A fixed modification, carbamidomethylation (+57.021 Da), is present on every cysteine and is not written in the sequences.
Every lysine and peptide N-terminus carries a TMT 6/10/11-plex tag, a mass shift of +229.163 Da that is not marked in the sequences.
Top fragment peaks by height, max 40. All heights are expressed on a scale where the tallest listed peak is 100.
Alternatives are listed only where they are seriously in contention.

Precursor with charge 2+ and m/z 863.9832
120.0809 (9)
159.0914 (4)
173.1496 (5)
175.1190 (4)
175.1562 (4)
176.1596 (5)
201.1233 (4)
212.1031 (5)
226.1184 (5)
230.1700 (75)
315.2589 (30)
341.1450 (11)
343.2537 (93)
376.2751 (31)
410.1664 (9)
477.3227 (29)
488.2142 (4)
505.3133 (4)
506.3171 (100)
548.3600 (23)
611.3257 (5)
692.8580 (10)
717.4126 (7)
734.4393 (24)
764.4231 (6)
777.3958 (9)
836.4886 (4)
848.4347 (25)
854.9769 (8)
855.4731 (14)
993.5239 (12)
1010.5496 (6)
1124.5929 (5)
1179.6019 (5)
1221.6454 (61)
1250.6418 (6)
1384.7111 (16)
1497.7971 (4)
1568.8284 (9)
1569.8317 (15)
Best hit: LYPNFEWATK
Confidence: almost certain
Mods: only the fixed ones
Molecular formula: C78[13C]8H125N15[15N]2O20
Theoretical neutral mass: 1725.9496 Da
Mass error: +1.3 ppm
Explained intensity: 83%
Cleavages seen: 8 of 9
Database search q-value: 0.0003
Source protein: Phosphate uptake regulator PhoU (DQK91_12530, A0A6P1ZI39)
Position in protein: 389-398
Taxon: Oceanidesulfovibrio marinus
Measured neutral mass: 1725.952 Da
Order not shown by the fragments: F5-E6
Matched peaks: immonium F = 120.0809, immonium W = 159.0914, PN internal = 212.1031, tag ion = 230.1700, a1 = 315.2589, b1 = 343.2537, y1 = 376.2751, y2 = 477.3227, PNFE internal = 488.2142, b2 = 506.3171, y3 = 548.3600, y8++ = 611.3257, y9++ = 692.8580, b4 = 717.4126, y4 = 734.4393, prec-H2O++ = 854.9769, prec-NH3++ = 855.4731, b6 = 993.5239, y6 = 1010.5496, y7 = 1124.5929, b7 = 1179.6019, y8 = 1221.6454, b8 = 1250.6418, y9 = 1384.7111

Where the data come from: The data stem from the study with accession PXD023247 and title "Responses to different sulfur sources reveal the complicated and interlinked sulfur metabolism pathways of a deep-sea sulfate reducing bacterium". Material from Oceanidesulfovibrio marinus was analysed. Recorded for this sample: run type: fraction series; strain: CS1; material: cells. The sample was digested using trypsin. Spectra were acquired by HCD fragmentation; the instrument was Q Exactive Plus.